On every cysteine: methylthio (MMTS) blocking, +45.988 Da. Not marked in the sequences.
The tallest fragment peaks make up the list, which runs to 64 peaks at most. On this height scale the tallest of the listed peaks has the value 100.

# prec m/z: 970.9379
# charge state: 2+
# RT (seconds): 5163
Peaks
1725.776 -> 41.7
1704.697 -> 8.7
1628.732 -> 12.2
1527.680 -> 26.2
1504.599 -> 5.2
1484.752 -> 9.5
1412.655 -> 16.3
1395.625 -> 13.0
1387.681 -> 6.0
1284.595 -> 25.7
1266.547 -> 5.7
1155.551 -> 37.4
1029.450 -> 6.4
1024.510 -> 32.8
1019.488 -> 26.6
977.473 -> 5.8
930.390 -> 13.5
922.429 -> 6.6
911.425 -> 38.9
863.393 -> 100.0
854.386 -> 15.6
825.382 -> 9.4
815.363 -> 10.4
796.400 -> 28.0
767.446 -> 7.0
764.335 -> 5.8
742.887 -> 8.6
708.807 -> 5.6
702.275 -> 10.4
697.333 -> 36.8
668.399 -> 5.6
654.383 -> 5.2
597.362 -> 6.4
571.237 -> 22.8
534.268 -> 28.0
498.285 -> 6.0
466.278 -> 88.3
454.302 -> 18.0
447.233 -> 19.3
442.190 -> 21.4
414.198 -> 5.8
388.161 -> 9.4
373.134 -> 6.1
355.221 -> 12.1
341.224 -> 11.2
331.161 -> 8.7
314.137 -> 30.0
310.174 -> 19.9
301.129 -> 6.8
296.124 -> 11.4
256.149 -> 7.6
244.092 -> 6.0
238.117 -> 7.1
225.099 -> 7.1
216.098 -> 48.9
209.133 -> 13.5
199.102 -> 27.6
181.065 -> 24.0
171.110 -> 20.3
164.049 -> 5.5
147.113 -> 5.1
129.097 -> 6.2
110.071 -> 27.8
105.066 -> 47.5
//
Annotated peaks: {"110.071": "H immonium", "147.113": "y1", "216.098": "b2", "225.099": "internal SH", "244.092": "internal DQ", "296.124": "b3-17", "301.129": "internal HY", "310.174": "y2", "314.137": "internal PTD", "373.134": "internal DQE", "388.161": "internal YSH", "414.198": "b4", "442.190": "internal QPTD", "447.233": "y3", "534.268": "y4", "571.237": "internal PTDQE", "697.333": "y5", "702.275": "internal PTDQEM", "796.400": "y6", "854.386": "y14-18(2+)", "863.393": "y14(2+)", "911.425": "y7", "1024.510": "y8", "1155.551": "y9", "1284.595": "y10", "1395.625": "y11-17", "1412.655": "y11", "1527.680": "y12", "1628.732": "y13", "1725.776": "y14"}
Top hit: SQPTDQEMLDVYSHYK, 0.99
Formula: C84H125N21O30S
Theoretical neutral mass: 1939.8622 Da
Precursor mass error: -0.5 ppm
Backbone bonds with an ion: 14 of 15
Protein match: Acyl-CoA-binding protein (DBI, Q9PRL8)
Protein positions: 17-32
Taxon: Gallus gallus
Order not shown by the fragments: S1-Q2

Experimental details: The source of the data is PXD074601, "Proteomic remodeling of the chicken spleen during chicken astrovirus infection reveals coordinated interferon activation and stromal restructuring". The sample was obtained from Gallus gallus. Enzymatic digestion was performed using trypsin. Instrument = Q Exactive.